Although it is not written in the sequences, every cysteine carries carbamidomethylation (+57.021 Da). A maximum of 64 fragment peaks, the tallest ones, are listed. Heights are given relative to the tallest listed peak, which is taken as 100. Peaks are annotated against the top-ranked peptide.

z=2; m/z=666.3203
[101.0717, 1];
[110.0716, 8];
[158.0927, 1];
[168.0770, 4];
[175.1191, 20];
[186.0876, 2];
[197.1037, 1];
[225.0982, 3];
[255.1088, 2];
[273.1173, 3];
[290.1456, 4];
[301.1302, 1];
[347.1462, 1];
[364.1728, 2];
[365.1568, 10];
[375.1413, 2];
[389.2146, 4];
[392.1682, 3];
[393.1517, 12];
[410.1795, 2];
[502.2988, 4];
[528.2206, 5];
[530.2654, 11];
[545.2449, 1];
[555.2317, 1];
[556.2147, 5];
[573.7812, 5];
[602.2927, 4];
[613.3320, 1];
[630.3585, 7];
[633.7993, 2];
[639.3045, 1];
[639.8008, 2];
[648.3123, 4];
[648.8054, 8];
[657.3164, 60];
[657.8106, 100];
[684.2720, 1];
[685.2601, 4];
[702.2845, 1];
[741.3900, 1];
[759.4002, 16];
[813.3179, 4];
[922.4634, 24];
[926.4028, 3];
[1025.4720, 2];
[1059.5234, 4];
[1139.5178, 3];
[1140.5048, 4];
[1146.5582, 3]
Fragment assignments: [(175.1191, "y1 +R"), (290.1456, "y2 +D"), (389.2146, "y3 +V"), (502.2988, "y4 +L"), (630.3585, "y5 +Q"), (759.4002, "y6 +E"), (922.4634, "y7 +Y"), (1059.5234, "y8 +H"), (530.2654, "y8 2+"), (1146.5582, "y9 +S"), (573.7812, "y9 2+"), (602.2927, "y10 2+ +G"), (186.0876, "b2 +QG"), (273.1173, "b3 +S"), (410.1795, "b4 +H"), (702.2845, "b6 +YE"), (613.3320, "y5-NH3"), (741.3900, "y6-H2O"), (168.0770, "b2-H2O"), (255.1088, "b3-H2O"), (392.1682, "b4-H2O"), (393.1517, "b4-NH3"), (555.2317, "b5-H2O"), (556.2147, "b5-NH3"), (684.2720, "b6-H2O"), (685.2601, "b6-NH3"), (813.3179, "b7-NH3"), (926.4028, "b8-NH3"), (1025.4720, "b9-NH3"), (1139.5178, "b10-H2O"), (1140.5048, "b10-NH3"), (101.0717, "a1"), (158.0927, "a2"), (657.3164, "parent-H2O 2+"), (657.8106, "parent-NH3 2+"), (197.1037, "int SH-CO"), (225.0982, "int SH"), (301.1302, "int HY"), (110.0716, "imm(H)")]
Shortlist:
#1 QGSHYEQLVDR [firm]
Chemical formula: C56H86N18O20 | Calculated monoisotopic mass: 1330.6266 Da | Precursor error: -0.4 ppm | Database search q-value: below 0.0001 | Protein match: Filaggrin (FLG, P20930) | Location: 2474-2484 | Taxon: Homo sapiens | Observed mass: 1330.626 Da | Order taken from the database: none

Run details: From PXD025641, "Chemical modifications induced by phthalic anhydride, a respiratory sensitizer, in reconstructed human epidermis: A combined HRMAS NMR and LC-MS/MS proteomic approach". In terms of species, the sample is from Homo sapiens. Sample details: material: reconstructed human epidermis. Enzyme used for proteolysis: trypsin. What were the spectra measured on? Q Exactive HF.